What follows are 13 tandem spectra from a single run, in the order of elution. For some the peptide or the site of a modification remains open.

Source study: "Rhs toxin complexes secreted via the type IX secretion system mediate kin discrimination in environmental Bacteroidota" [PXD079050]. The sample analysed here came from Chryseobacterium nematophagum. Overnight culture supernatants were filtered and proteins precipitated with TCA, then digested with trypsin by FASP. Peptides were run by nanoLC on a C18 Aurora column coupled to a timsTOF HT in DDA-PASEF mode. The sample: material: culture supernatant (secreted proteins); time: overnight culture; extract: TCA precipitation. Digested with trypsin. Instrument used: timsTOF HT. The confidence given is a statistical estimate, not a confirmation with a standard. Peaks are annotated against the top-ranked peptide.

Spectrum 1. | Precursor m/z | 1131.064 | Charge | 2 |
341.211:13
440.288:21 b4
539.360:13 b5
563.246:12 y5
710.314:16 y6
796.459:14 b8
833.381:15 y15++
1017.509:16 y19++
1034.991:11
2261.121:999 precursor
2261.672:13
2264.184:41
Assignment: NILVVGAEVHSFGLDFSDEGR
Confidence in the match: 90%
Molecular formula: C100H153N27O33
Calculated monoisotopic mass: 2260.1124 Da
Share of listed intensity explained: 93%
Cleavages seen: 7 of 20

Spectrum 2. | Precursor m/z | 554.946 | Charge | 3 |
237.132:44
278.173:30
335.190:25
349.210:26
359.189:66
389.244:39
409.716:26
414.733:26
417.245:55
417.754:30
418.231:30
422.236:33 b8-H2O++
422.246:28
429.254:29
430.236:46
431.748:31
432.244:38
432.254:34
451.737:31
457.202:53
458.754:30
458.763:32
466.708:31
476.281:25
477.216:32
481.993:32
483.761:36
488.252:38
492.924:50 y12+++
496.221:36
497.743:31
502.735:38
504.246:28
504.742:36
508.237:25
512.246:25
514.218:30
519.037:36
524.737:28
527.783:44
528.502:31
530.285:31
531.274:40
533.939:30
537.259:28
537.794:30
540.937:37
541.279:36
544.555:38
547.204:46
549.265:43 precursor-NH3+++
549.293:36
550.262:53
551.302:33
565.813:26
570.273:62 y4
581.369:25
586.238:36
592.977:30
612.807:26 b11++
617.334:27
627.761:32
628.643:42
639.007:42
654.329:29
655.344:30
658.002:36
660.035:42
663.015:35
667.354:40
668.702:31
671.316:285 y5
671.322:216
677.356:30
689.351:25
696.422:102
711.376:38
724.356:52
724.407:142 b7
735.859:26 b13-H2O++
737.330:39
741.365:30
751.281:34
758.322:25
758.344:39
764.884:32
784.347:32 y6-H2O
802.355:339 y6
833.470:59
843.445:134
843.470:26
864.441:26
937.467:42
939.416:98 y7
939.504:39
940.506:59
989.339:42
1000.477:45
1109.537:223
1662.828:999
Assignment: ADRKPGVHMTMTYR
Confidence in the match: 90%
Molecular formula: C70H115N23O20S2
Calculated monoisotopic mass: 1661.8130 Da
Share of listed intensity explained: 20%
Cleavages seen: 6 of 13

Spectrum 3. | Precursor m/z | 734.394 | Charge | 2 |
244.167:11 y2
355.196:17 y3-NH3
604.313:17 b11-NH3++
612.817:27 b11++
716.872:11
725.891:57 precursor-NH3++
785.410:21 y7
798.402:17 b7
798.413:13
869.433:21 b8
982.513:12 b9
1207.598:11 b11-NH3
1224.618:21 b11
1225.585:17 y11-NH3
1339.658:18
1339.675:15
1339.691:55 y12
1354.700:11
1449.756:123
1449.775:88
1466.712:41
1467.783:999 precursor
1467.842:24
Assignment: KPQSEIDAINQPK
Confidence in the match: 99%
Molecular formula: C63H106N18O22
Calculated monoisotopic mass: 1466.7729 Da
Share of listed intensity explained: 79%
Cleavages seen: 6 of 12

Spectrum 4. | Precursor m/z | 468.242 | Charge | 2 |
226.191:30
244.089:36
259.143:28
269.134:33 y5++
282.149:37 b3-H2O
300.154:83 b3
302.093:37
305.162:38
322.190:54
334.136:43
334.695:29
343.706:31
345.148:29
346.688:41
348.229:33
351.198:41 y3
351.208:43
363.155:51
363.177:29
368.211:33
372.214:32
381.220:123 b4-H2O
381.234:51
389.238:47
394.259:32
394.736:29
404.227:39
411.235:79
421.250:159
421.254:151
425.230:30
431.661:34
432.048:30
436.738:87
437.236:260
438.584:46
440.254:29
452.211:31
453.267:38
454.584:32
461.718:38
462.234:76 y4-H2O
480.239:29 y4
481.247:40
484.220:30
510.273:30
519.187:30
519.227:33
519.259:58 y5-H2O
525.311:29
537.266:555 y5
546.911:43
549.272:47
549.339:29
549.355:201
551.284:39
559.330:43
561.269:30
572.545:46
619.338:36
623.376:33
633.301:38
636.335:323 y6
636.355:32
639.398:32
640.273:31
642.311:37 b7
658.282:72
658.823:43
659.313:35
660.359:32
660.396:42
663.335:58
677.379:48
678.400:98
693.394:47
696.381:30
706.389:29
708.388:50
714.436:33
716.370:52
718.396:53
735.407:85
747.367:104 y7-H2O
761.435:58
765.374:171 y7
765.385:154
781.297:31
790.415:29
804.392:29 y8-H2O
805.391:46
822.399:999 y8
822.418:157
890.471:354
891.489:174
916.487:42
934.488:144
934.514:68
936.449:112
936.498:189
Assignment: LGEVGEGFK
Confidence in the match: 90%
Molecular formula: C42H66N10O14
Calculated monoisotopic mass: 934.4760 Da
Share of listed intensity explained: 35%
Cleavages seen: 7 of 8

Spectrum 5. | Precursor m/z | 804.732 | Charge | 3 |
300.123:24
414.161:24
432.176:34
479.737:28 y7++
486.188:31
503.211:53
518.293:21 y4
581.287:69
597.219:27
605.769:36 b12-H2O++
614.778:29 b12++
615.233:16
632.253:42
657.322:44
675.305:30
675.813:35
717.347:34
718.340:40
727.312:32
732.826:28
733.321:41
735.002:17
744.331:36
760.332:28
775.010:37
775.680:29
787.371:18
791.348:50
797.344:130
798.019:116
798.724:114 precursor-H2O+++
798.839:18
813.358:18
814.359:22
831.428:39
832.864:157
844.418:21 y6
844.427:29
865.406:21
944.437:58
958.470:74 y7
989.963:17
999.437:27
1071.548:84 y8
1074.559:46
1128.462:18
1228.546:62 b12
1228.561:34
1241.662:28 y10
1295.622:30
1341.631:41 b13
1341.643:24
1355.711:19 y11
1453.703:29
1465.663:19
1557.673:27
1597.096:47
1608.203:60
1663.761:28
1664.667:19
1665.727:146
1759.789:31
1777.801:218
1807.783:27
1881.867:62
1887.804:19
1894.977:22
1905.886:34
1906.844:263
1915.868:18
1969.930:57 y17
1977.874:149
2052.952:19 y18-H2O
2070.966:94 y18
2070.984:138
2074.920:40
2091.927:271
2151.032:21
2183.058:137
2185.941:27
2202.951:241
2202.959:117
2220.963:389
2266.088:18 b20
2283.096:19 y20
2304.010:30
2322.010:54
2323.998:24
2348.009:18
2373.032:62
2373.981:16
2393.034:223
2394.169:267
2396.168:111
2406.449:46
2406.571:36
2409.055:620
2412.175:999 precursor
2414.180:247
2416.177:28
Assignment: EVITSHDSSTNGLINYYKENK
Confidence in the match: 90%
Molecular formula: C104H162N28O38
Calculated monoisotopic mass: 2411.1605 Da
Share of listed intensity explained: 23%
Cleavages seen: 11 of 20

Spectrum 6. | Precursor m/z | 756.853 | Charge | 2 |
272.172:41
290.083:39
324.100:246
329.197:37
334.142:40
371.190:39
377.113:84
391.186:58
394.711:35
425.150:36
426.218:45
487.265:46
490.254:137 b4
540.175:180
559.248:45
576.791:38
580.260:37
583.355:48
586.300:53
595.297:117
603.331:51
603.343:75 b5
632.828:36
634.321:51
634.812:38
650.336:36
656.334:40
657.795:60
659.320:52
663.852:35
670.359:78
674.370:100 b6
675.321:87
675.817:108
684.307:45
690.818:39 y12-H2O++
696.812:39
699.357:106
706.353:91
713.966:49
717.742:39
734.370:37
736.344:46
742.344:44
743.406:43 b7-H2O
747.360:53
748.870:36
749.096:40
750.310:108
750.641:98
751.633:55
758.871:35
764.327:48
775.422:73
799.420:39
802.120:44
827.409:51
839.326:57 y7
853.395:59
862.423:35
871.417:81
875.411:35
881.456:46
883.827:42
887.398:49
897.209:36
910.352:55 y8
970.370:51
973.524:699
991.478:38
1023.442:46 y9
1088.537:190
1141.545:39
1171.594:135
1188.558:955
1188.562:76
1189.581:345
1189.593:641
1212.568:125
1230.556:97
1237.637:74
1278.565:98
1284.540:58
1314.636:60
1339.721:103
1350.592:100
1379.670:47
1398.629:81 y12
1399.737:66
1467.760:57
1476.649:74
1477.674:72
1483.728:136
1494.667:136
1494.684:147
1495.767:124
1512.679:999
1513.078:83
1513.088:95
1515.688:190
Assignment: NLYVIASDEM(ox)EGR
Confidence in the match: 90%
Molecular formula: C63H101N17O24S
Calculated monoisotopic mass: 1511.6926 Da
Share of listed intensity explained: 6%
Cleavages seen: 4 of 12

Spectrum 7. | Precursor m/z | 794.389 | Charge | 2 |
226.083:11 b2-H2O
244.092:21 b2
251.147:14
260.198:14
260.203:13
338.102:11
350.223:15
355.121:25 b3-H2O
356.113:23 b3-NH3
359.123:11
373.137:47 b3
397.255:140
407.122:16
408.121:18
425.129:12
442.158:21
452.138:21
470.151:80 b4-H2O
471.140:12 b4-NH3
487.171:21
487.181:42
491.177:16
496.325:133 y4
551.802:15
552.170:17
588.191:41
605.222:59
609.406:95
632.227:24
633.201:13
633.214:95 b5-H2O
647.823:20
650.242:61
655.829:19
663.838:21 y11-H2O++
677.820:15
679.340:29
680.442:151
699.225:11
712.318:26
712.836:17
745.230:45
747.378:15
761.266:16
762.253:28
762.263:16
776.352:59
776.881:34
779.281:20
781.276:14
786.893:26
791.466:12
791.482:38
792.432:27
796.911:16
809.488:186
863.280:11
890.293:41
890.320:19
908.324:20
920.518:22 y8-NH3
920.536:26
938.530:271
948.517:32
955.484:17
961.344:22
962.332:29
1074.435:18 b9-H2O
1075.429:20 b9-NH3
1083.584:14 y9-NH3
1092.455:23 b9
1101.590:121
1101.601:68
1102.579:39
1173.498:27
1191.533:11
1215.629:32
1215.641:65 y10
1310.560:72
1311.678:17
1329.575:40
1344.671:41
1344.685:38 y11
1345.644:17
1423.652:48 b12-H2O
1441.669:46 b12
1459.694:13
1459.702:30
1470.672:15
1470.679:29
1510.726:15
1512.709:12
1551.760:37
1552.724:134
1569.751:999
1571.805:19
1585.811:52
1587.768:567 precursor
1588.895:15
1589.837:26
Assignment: ENEDYNEVVIHVK
Confidence in the match: 90%
Molecular formula: C69H106N18O25
Calculated monoisotopic mass: 1586.7577 Da
Share of listed intensity explained: 25%
Cleavages seen: 4 of 12

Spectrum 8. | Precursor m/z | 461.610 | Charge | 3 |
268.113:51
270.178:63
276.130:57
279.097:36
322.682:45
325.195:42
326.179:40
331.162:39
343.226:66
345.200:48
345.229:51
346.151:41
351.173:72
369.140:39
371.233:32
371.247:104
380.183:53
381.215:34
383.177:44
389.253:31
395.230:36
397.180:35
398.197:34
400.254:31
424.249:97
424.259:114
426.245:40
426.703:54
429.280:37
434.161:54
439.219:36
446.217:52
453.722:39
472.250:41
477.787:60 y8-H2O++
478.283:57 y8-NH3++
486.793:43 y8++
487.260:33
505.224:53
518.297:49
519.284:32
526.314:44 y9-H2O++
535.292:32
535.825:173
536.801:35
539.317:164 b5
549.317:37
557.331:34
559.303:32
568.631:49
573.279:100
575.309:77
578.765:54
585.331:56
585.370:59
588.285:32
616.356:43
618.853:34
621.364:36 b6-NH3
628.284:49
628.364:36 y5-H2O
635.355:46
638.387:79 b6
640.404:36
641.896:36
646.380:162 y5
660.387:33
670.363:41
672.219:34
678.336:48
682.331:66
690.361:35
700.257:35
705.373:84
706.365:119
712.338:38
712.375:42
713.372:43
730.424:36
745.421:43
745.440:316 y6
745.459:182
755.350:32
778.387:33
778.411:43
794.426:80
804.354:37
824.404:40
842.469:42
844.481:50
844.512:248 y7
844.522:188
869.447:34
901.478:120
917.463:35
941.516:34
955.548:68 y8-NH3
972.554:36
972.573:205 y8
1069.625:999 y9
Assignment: TLVPQVVEELKK
Confidence in the match: 90%
Molecular formula: C63H111N15O19
Calculated monoisotopic mass: 1381.8181 Da
Share of listed intensity explained: 36%
Cleavages seen: 5 of 11

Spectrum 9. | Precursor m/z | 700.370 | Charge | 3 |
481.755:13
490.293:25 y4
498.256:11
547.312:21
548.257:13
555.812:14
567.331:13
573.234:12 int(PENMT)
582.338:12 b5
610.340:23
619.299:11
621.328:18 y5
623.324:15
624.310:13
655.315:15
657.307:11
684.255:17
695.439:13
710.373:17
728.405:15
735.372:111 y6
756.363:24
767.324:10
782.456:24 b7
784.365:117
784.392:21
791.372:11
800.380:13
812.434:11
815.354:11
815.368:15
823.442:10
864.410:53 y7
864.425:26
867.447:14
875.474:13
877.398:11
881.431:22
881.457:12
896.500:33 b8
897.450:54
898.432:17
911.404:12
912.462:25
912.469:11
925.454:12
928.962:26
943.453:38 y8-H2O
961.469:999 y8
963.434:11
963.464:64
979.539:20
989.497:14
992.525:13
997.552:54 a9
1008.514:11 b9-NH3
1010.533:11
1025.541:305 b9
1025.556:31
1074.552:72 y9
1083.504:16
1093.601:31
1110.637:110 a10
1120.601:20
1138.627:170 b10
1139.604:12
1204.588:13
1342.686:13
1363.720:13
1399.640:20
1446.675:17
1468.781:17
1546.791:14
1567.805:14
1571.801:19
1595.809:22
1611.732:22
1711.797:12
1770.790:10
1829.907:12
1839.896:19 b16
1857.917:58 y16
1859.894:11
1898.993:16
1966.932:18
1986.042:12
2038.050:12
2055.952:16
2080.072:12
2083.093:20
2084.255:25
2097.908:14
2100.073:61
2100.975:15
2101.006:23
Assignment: IKPWGISNELPENMTEIK
Confidence in the match: 99%
Molecular formula: C94H151N23O29S
Calculated monoisotopic mass: 2098.0769 Da
Share of listed intensity explained: 59%
Cleavages seen: 11 of 17

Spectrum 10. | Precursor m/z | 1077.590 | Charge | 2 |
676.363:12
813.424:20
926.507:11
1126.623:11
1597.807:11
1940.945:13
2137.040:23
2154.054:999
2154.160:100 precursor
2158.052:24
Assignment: AKDLINAYVPIPAEASAWPK
Confidence in the match: 60%
Lower-ranked matches: another sequence or form (prob. 40%)

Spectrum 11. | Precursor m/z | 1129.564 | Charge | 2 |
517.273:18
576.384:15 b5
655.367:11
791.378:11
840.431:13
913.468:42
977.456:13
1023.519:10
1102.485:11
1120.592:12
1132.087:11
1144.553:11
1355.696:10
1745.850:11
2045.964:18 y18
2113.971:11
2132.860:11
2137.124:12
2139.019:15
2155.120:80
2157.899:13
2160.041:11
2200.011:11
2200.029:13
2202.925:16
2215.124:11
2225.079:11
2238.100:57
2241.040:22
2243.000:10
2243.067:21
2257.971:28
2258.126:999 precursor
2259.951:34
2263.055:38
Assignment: VLHLLDDAYEIGEITEGNEK
Confidence in the match: 60%
Lower-ranked matches: another sequence or form (prob. 40%)

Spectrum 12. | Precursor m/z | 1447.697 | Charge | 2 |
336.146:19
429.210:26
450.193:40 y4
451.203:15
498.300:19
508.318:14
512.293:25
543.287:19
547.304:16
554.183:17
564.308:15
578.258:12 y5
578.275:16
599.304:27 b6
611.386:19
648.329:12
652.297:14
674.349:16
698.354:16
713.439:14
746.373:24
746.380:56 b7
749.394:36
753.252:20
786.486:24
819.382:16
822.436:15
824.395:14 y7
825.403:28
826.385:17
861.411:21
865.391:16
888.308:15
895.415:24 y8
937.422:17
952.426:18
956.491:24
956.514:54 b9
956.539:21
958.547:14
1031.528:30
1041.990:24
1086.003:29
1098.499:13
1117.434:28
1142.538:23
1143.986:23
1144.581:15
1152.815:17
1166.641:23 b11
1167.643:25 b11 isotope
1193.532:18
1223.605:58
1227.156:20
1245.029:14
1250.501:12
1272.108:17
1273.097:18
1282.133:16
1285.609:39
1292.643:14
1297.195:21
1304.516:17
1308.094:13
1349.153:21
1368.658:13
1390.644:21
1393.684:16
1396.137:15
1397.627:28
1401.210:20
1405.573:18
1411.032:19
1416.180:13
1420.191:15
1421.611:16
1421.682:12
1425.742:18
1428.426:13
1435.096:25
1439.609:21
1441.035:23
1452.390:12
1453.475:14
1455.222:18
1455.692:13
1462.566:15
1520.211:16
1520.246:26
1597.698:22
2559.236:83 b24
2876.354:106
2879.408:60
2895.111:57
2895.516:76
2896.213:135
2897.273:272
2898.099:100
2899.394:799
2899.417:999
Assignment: AGKNEVFPIPLDAM(ox)NQSNGAFVQNPGY
Confidence in the match: 90%
Molecular formula: C128H192N34O41S
Calculated monoisotopic mass: 2893.3705 Da
Share of listed intensity explained: 8%
Cleavages seen: 9 of 26

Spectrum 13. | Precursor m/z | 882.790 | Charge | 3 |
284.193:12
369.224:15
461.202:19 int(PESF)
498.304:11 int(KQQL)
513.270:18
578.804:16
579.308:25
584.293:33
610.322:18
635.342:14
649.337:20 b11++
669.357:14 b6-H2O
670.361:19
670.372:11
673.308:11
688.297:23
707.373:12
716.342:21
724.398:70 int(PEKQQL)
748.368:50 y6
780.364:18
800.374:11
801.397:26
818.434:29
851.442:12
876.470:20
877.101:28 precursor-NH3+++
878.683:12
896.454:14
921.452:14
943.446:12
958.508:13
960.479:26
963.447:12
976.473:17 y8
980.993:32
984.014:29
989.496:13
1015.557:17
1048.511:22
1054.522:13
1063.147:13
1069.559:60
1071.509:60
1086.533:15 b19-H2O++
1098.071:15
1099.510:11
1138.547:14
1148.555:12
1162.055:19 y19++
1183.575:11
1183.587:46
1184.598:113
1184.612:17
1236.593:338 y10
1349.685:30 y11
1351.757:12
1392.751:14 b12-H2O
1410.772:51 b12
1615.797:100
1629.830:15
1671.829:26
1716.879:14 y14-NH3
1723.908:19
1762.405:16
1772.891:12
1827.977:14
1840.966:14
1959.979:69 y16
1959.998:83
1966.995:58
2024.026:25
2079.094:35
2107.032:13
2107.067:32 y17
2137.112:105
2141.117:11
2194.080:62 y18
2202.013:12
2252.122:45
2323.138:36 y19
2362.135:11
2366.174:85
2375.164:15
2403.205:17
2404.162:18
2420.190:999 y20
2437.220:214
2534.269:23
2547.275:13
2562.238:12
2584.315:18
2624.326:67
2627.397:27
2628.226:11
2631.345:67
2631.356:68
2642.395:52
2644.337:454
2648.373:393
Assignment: LLPESFPEKQQLPYDLGYAYFK
Confidence in the match: 90%
Molecular formula: C128H184N26O35
Calculated monoisotopic mass: 2645.3417 Da
Share of listed intensity explained: 38%
Cleavages seen: 9 of 21